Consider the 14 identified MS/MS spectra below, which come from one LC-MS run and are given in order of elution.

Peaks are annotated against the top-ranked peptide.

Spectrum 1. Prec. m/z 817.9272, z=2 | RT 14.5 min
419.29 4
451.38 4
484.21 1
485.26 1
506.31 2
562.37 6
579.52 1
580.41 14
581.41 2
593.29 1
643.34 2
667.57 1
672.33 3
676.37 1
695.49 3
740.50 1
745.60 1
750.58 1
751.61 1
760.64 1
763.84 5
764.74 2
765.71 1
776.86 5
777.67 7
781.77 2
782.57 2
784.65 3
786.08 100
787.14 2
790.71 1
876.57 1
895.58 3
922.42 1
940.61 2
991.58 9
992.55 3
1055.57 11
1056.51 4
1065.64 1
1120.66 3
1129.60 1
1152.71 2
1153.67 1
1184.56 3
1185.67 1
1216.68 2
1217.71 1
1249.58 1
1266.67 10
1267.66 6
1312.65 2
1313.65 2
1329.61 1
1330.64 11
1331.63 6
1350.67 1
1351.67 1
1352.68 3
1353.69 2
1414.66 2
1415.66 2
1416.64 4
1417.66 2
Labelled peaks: 451.38 (y1); 580.41 (y2); 695.49 (y3); 895.58 (y5); 1216.68 (y8); 419.29 (b1); 940.61 (b6); 1055.57 (b7); 1184.56 (b8); 562.37 (y2-H2O); 581.41 (y2 isotope); 1056.51 (b7 isotope); 1185.67 (b8 isotope); 1217.71 (y8 isotope)
Putative peptide: (+304.21)-NSSM(+15.99)SLDEK(+304.21), 99%
Monoisotopic mass: 1633.8443 Da
Intensity explained: 21%
Backbone bonds with an ion: 5 of 8
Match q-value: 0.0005
Stretches of unproven order: S2-M4, S5-L6

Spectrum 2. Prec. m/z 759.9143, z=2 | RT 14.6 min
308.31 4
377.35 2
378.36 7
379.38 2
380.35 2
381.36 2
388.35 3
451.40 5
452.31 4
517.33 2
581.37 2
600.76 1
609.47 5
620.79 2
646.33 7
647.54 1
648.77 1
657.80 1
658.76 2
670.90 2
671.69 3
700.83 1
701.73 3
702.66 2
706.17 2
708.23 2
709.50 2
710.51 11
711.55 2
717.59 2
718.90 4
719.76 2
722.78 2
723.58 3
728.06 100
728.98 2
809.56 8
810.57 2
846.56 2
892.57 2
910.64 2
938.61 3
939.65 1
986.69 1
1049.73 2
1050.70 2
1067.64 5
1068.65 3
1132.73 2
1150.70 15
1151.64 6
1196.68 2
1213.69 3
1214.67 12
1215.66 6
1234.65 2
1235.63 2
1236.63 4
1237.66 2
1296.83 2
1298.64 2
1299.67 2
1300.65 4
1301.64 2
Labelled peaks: 451.40 (y1); 609.47 (y3); 710.51 (y4); 938.61 (y6); 1067.64 (y7); 452.31 (b1); 581.37 (b2); 910.64 (b5); 711.55 (y4 isotope); 939.65 (y6 isotope)
Putative peptide: (+304.21)-M(+15.99)EEVTGTK(+304.21), 90%
Monoisotopic mass: 1517.8221 Da
Intensity explained: 14%
Backbone bonds with an ion: 5 of 7
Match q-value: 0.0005
Stretches of unproven order: E3-V4, G6-T7

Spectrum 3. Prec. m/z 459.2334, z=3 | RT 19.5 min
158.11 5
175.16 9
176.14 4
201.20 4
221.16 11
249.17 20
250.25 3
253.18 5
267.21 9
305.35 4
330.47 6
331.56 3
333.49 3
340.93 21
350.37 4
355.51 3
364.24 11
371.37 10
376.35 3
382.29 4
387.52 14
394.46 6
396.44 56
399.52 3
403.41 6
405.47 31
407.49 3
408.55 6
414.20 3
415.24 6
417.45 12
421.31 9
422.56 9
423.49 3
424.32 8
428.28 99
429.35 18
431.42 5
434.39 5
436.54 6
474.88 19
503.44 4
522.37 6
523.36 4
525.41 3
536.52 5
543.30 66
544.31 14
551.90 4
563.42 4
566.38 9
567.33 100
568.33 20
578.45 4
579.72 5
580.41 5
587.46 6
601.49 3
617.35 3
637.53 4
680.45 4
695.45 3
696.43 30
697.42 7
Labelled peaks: 175.16 (y1); 371.37 (y3); 428.28 (y4); 543.30 (y5); 680.45 (y6); 340.93 (y6 2+); 405.47 (y7 2+); 567.33 (b2); 696.43 (b3); 417.45 (b4 2+); 474.88 (b5 2+); 158.11 (y1-NH3); 396.44 (y7-H2O 2+); 424.32 (a1); 429.35 (y4 isotope); 544.31 (y5 isotope); 568.33 (b2 isotope); 697.42 (b3 isotope)
Putative peptide: (+304.21)-FDEHDGPVR, 99%
Monoisotopic mass: 1374.6835 Da
Intensity explained: 67%
Backbone bonds with an ion: 6 of 8
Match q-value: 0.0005
Stretches of unproven order: F1-D2, P7-V8

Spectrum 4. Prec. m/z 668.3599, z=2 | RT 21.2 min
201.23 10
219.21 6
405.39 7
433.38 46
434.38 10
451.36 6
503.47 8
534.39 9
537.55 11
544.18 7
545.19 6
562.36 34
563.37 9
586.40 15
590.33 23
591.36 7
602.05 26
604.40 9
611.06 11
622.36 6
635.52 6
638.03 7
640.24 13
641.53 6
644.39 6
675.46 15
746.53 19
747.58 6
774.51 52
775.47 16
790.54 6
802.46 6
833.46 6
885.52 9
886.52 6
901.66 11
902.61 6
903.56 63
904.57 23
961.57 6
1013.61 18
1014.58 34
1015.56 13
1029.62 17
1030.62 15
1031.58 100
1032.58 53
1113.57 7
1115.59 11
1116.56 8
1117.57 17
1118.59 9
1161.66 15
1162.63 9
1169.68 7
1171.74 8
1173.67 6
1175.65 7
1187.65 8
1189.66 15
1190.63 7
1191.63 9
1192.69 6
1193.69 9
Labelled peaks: 590.33 (y5); 774.51 (y7); 903.56 (y8); 433.38 (b1); 562.36 (b2); 675.46 (b3); 746.53 (b4); 833.46 (b5); 961.57 (b6); 1161.66 (b8); 644.39 (y6-NH3); 885.52 (y8-H2O); 1014.58 (b7-H2O); 405.39 (a1); 534.39 (a2); 434.38 (b1 isotope); 563.37 (b2 isotope); 591.36 (y5 isotope); 747.58 (b4 isotope); 775.47 (y7 isotope); 904.57 (y8 isotope); 1162.63 (b8 isotope)
Putative peptide: (+304.21)-QELASQAER, 99%
Monoisotopic mass: 1334.7097 Da
Intensity explained: 44%
Backbone bonds with an ion: 7 of 8
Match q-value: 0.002
Stretches of unproven order: A7-E8

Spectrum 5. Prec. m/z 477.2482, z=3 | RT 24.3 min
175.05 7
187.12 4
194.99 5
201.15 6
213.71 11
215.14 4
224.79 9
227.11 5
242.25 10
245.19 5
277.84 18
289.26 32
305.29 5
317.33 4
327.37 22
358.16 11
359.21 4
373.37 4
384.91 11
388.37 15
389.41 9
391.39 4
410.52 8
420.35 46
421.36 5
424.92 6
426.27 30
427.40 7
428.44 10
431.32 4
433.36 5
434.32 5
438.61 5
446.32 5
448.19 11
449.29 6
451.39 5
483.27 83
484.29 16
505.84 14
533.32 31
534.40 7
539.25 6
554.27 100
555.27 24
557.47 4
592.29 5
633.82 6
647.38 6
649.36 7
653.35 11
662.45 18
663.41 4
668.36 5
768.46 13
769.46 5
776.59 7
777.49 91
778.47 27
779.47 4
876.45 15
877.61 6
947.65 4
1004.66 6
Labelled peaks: 289.26 (y3); 426.27 (y4); 213.71 (y4 2+); 483.27 (y5); 242.25 (y5 2+); 554.27 (y6); 277.84 (y6 2+); 653.35 (y7); 327.37 (y7 2+); 768.46 (y8); 384.91 (y8 2+); 505.84 (y10 2+); 420.35 (b1); 533.32 (b2); 662.45 (b3); 777.49 (b4); 876.45 (b5); 947.65 (b6); 1004.66 (b7); 215.14 (y2-NH3); 421.36 (b1 isotope); 427.40 (y4 isotope); 484.29 (y5 isotope); 534.40 (b2 isotope); 555.27 (y6 isotope); 663.41 (b3 isotope); 769.46 (y8 isotope); 778.47 (b4 isotope); 877.61 (b5 isotope)
Putative peptide: (+304.21)-DLEDVAGHGGR, 99%
Monoisotopic mass: 1428.7264 Da
Intensity explained: 76%
Backbone bonds with an ion: 8 of 10
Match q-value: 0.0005
Stretches of unproven order: G9-R11

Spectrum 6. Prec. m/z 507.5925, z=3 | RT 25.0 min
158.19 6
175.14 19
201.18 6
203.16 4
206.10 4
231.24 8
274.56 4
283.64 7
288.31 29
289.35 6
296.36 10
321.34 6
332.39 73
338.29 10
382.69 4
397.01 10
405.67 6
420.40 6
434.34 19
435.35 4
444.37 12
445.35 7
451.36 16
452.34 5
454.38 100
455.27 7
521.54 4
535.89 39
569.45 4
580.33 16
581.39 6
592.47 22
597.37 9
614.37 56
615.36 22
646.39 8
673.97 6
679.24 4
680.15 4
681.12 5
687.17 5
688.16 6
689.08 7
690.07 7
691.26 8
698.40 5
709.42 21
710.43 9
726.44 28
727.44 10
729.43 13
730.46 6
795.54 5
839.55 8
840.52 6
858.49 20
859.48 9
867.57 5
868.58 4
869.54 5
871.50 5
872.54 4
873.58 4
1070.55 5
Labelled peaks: 175.14 (y1); 338.29 (y2); 451.36 (y3); 614.37 (y4); 729.43 (y5); 858.49 (y6); 231.24 (b1 2+); 332.39 (b3 2+); 397.01 (b4 2+); 454.38 (b5 2+); 1070.55 (b6); 535.89 (b6 2+); 592.47 (b7 2+); 673.97 (b8 2+); 158.19 (y1-NH3); 434.34 (y3-NH3); 597.37 (y4-NH3); 646.39 (b3-NH3); 435.35 (y3-NH3 isotope); 452.34 (y3 isotope); 615.36 (y4 isotope); 730.46 (y5 isotope); 859.48 (y6 isotope)
Putative peptide: (+304.21)-RSDEDYLYR, 99%
Monoisotopic mass: 1519.7574 Da
Intensity explained: 61%
Backbone bonds with an ion: 7 of 8
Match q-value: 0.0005
Stretches of unproven order: S2-D3

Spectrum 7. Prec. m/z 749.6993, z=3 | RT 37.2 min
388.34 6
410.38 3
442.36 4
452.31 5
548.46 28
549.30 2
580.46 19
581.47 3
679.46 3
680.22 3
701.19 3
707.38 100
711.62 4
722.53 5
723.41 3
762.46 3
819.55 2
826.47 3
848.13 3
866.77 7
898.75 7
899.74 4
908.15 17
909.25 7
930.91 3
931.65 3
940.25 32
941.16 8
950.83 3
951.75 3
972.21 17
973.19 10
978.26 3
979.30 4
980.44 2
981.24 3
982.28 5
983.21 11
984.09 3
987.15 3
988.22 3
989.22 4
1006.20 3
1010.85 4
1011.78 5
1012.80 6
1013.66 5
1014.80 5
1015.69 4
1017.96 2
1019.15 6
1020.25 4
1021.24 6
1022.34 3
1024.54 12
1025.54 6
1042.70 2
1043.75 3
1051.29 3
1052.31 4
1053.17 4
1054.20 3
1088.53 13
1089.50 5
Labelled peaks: 580.46 (y6 2+); 452.31 (b1); 826.47 (b5); 1088.53 (b7); 1089.50 (b7 isotope)
Putative peptide: (+304.21)-M(+15.99)TGSEFDFEEM(+15.99)K(+304.21)R, 90%
Monoisotopic mass: 2246.0809 Da
Intensity explained: 10%
Backbone bonds with an ion: 3 of 12
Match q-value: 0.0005
Stretches of unproven order: T2-E5, F6-D7, F8-R13

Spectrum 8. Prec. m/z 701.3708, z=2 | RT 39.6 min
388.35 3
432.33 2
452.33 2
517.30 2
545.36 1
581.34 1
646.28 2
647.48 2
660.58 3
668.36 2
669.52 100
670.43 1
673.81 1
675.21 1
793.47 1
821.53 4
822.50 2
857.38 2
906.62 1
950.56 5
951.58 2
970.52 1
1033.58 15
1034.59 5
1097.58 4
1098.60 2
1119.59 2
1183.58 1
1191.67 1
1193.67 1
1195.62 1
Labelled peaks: 821.53 (y7); 950.56 (y8); 970.52 (b5); 822.50 (y7 isotope); 951.58 (y8 isotope)
Putative peptide: (+304.21)-M(+15.99)EEFIGTVR, 90%
Monoisotopic mass: 1400.7277 Da
Intensity explained: 8%
Backbone bonds with an ion: 3 of 8
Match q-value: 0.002
Stretches of unproven order: E3-I5, G6-R9

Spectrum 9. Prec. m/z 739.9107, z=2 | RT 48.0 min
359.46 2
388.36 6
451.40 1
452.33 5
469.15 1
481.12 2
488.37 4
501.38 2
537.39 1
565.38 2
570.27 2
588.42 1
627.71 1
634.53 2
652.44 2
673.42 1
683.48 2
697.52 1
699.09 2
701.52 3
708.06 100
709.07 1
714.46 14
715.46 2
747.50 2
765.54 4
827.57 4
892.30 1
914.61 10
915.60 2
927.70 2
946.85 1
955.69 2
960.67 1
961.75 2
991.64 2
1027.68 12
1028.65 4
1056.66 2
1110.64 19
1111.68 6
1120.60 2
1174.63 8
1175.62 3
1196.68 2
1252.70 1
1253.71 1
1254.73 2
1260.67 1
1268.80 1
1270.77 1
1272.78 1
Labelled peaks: 359.46 (y3); 488.37 (y4); 714.46 (y6); 827.57 (y7); 914.61 (y8); 1027.68 (y9); 452.33 (b1); 765.54 (b4); 991.64 (b6); 1120.60 (b7); 715.46 (y6 isotope); 915.60 (y8 isotope); 1028.65 (y9 isotope)
Putative peptide: (+304.21)-M(+15.99)LSLPEELAR, 99%
Monoisotopic mass: 1477.8117 Da
Intensity explained: 26%
Backbone bonds with an ion: 6 of 9
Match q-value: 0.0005
Stretches of unproven order: P5-E6, L8-R10

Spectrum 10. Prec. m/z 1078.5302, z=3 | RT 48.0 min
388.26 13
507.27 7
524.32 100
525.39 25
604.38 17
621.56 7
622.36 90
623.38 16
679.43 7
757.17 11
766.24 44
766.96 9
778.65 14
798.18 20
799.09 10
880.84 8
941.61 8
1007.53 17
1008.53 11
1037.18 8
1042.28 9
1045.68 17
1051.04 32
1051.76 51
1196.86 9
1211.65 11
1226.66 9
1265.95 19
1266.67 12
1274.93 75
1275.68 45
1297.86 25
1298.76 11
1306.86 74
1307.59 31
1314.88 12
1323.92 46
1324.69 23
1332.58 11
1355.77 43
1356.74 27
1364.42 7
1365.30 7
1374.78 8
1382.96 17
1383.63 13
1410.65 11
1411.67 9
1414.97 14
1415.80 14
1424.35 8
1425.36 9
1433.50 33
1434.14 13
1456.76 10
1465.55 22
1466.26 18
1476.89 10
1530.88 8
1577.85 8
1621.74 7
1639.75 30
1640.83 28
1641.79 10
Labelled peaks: 524.32 (y4); 1275.68 (y11); 798.18 (y13 2+); 1306.86 (y24 2+); 1364.42 (y25 2+); 1414.97 (y26 2+); 622.36 (b3); 679.43 (b4); 941.61 (b6); 1226.66 (b9); 1410.65 (b11); 1639.75 (b14); 1355.77 (b23 2+); 1424.35 (b24 2+); 1577.85 (y13-NH3); 604.38 (b3-H2O); 1621.74 (b14-H2O); 525.39 (y4 isotope); 623.38 (b3 isotope); 1411.67 (b11 isotope); 1640.83 (b14 isotope)
Putative peptide: (+304.21)-TTDGVYEGVAIGGDRYPGSTFM(+15.99)DHVLR, 98%
Monoisotopic mass: 3232.5766 Da
Intensity explained: 43%
Backbone bonds with an ion: 11 of 26
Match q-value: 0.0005
Stretches of unproven order: V5-Y6, E7-V9, A10-I11, G12-D14, R15-Y16, P17-D23, V25-R27

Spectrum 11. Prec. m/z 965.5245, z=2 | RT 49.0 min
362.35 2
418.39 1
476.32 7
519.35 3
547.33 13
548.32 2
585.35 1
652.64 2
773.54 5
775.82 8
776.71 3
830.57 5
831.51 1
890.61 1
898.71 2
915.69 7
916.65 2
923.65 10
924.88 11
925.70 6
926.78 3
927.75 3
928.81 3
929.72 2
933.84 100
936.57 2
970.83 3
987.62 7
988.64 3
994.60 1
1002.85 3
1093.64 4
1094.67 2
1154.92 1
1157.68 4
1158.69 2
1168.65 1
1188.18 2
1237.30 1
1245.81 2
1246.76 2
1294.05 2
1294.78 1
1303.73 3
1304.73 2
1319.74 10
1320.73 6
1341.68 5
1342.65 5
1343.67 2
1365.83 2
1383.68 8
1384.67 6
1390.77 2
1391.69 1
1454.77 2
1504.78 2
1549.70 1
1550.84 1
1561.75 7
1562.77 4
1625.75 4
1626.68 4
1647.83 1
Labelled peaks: 987.62 (y8); 1157.68 (y10); 1383.68 (y12); 476.32 (b2); 547.33 (b3); 773.54 (b5); 830.57 (b6); 1168.65 (b9); 519.35 (a3); 548.32 (b3 isotope); 831.51 (b6 isotope); 988.64 (y8 isotope); 1158.69 (y10 isotope); 1384.67 (y12 isotope)
Putative peptide: (+304.21)-GNAPEGLPQLM(+15.99)EVVR, 99%
Monoisotopic mass: 1929.0297 Da
Intensity explained: 21%
Backbone bonds with an ion: 6 of 14
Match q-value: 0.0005
Stretches of unproven order: G1-N2, P4-E5, P8-Q9, L10-R15

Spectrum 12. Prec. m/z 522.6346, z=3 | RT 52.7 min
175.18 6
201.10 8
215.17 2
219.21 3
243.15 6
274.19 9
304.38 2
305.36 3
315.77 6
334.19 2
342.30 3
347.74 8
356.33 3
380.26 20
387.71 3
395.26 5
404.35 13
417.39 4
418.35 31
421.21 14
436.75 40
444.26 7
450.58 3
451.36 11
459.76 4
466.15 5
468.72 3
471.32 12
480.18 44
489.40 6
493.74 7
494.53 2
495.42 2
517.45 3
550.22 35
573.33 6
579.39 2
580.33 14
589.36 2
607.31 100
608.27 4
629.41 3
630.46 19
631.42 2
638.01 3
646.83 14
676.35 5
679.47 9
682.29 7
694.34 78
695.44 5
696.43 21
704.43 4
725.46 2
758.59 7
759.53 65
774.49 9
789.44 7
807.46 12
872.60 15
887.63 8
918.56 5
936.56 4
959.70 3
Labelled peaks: 175.18 (y1); 274.19 (y2); 421.21 (y3); 550.22 (y4); 607.31 (y5); 304.38 (y5 2+); 694.34 (y6); 347.74 (y6 2+); 807.46 (y7); 404.35 (y7 2+); 936.56 (y8); 468.72 (y8 2+); 418.35 (b1); 517.45 (b2); 630.46 (b3); 759.53 (b4); 380.26 (b4 2+); 872.60 (b5); 436.75 (b5 2+); 959.70 (b6); 480.18 (b6 2+); 573.33 (b8 2+); 646.83 (b9 2+); 696.43 (b10 2+); 676.35 (y6-H2O); 789.44 (y7-H2O); 471.32 (b6-H2O 2+); 489.40 (a2); 608.27 (y5 isotope); 631.42 (b3 isotope); 695.44 (y6 isotope)
Putative peptide: (+304.21)-LVLELSGEM(+15.99)VR, 99%
Monoisotopic mass: 1564.8801 Da
Intensity explained: 79%
Backbone bonds with an ion: 10 of 10
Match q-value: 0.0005
Stretches of unproven order: none

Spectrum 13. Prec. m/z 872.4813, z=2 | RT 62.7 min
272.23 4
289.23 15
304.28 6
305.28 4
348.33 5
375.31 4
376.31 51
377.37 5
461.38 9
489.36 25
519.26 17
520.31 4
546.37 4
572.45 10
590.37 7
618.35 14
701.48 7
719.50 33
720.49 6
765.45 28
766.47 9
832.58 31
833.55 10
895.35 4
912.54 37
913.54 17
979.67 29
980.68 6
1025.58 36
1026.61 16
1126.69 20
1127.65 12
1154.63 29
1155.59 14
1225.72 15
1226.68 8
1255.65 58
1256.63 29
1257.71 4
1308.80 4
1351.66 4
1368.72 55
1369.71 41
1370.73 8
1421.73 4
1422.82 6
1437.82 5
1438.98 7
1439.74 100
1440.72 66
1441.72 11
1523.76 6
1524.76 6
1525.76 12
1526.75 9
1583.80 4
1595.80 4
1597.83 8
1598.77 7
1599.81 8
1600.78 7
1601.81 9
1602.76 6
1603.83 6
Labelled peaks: 289.23 (y2); 519.26 (y4); 618.35 (y5); 765.45 (y6); 912.54 (y7); 1025.58 (y8); 1154.63 (y9); 1255.65 (y10); 1368.72 (y11); 376.31 (b1); 489.36 (b2); 590.37 (b3); 719.50 (b4); 832.58 (b5); 979.67 (b6); 1126.69 (b7); 1225.72 (b8); 272.23 (y2-NH3); 1351.66 (y11-NH3); 572.45 (b3-H2O); 701.48 (b4-H2O); 1308.80 (b9-H2O); 1437.82 (b10-H2O); 348.33 (a1); 461.38 (a2); 377.37 (b1 isotope); 520.31 (y4 isotope); 720.49 (b4 isotope); 766.47 (y6 isotope); 833.55 (b5 isotope); 913.54 (y7 isotope); 980.68 (b6 isotope); 1026.61 (y8 isotope); 1127.65 (b7 isotope); 1155.59 (y9 isotope); 1226.68 (b8 isotope); 1256.63 (y10 isotope); 1369.71 (y11 isotope)
Putative peptide: (+304.21)-ALTELFFVTENR, 99%
Monoisotopic mass: 1742.9510 Da
Intensity explained: 70%
Backbone bonds with an ion: 9 of 11
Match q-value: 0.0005
Stretches of unproven order: T9-E10, N11-R12

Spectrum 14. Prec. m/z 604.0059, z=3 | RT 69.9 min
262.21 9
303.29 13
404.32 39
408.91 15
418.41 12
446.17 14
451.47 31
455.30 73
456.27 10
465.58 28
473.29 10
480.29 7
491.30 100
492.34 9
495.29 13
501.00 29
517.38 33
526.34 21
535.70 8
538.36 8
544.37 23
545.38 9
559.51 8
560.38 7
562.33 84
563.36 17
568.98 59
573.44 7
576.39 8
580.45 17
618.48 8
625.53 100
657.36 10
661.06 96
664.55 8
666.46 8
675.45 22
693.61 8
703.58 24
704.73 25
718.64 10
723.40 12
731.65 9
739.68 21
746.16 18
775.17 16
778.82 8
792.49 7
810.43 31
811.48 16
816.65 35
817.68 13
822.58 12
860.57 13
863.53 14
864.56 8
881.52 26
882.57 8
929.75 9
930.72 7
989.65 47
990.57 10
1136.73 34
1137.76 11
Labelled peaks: 262.21 (y2); 480.29 (y4); 723.40 (y6); 810.43 (y7); 881.52 (y8); 404.32 (b1); 703.58 (b4); 816.65 (b5); 929.75 (b6); 501.00 (b7 2+); 544.37 (b8 2+); 739.68 (b11 2+); 775.17 (b12 2+); 576.39 (y5-H2O); 792.49 (y7-H2O); 535.70 (b8-H2O 2+); 675.45 (y12 2+ or a4); 811.48 (y7 isotope); 817.68 (b5 isotope); 882.57 (y8 isotope)
Putative peptide: (+304.21)-VGLELIASENFASR, 90%
Monoisotopic mass: 1808.9939 Da
Intensity explained: 26%
Backbone bonds with an ion: 9 of 13
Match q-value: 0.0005
Stretches of unproven order: G2-E4, E9-N10, S13-R14

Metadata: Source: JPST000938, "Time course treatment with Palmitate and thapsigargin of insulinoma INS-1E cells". Sample origin: Rattus rattus. Conditions of this sample: material: INS-1E insulinoma cells; strain: INS-1E. Enzyme: trypsin. Which instrument and fragmentation? LTQ Orbitrap Velos and CID. Fragment tolerance: 0.5 m/z.